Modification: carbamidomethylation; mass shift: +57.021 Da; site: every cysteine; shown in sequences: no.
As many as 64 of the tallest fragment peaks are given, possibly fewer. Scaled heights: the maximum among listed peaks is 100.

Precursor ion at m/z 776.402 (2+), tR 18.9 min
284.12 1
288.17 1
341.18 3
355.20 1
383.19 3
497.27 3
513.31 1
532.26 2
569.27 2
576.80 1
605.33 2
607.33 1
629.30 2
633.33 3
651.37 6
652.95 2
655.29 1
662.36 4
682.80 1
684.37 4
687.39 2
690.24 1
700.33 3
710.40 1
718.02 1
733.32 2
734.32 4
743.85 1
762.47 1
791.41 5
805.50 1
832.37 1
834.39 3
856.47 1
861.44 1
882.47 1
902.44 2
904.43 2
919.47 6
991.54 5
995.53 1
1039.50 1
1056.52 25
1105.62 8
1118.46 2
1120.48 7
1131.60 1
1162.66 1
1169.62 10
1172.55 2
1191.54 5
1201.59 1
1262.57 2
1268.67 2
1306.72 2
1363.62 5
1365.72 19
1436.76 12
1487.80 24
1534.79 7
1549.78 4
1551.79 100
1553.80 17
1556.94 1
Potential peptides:
1. DAPVIHQEM(+15.99)IGGLR | firm, 99%
PTMs: oxidation on M9 | Formula: C66H110N20O21S | Monoisotopic mass: 1550.7875 Da | Intensity explained: 58% | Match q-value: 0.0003 | Measured neutral mass: 1550.789 Da | Cleavage: one end was not made by the enzyme | Residues the ladder does not order: M9-R14
Fragment matches: 662.36 [y6], 791.41 [y7], 919.47 [y8], 1056.52 [y9], 1169.62 [y10], 1268.67 [y11], 1365.72 [y12], 1436.76 [y13], 284.12 [b3], 383.19 [b4], 633.33 [b6], 902.44 [y8-NH3], 1039.50 [y9-NH3], 1105.62 [y10-CH4SO], 576.80 [y10-NH3^2+], 1551.79 [precursor]

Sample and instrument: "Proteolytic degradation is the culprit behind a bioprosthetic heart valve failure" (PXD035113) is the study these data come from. The sample material stems from Homo sapiens. Protease used: trypsin. MS instrument: maXis.